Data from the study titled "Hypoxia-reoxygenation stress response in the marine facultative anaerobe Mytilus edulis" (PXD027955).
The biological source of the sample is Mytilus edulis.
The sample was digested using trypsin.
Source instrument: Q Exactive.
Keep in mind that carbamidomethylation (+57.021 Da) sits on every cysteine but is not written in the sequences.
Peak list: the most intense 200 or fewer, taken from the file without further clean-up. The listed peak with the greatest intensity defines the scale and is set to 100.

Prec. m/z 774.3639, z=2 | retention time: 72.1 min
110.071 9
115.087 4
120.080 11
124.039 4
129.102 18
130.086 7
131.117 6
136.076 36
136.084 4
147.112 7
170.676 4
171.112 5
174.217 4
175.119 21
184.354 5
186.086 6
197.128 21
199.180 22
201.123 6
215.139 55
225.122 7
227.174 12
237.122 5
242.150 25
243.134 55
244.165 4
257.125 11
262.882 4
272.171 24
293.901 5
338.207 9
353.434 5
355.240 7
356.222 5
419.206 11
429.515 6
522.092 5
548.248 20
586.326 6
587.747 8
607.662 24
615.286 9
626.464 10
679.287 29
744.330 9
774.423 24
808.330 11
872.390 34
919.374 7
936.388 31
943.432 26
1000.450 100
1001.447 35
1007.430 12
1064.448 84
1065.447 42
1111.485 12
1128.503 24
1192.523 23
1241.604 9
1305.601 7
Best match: ELLQGAQEMEM[Oxidation]PR [secure]
Theoretical neutral mass: 1546.7120 Da; Cleavages seen: 11 of 12; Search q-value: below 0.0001; Residues whose order the peaks leave open: E1-L2
Peak annotations: 175.119 is y1+, 186.086 is internal QG, 199.180 is internal LL-CO, 215.139 is a2+, 225.122 is b2-H2O+, 227.174 is internal LL, 242.150 is internal LQ, 243.134 is b2+, 257.125 is internal QGA, 272.171 is y2+, 338.207 is b3-H2O+, 356.222 is b3+, 419.206 is y3+, 548.248 is y4+, 587.747 is y10-H2O++, 679.287 is y5+, 744.330 is y6-CH4SO+, 808.330 is y6+, 872.390 is y7-CH4SO+, 919.374 is y7-NH3+, 936.388 is y7+, 943.432 is y8-CH4SO+, 1000.450 is y9-CH4SO+, 1001.447 is y9-CH4SO+ iso1, 1007.430 is y8+, 1064.448 is y9+, 1065.447 is y9+ iso1, 1128.503 is y10-CH4SO+, 1192.523 is y10+, 1305.601 is y11+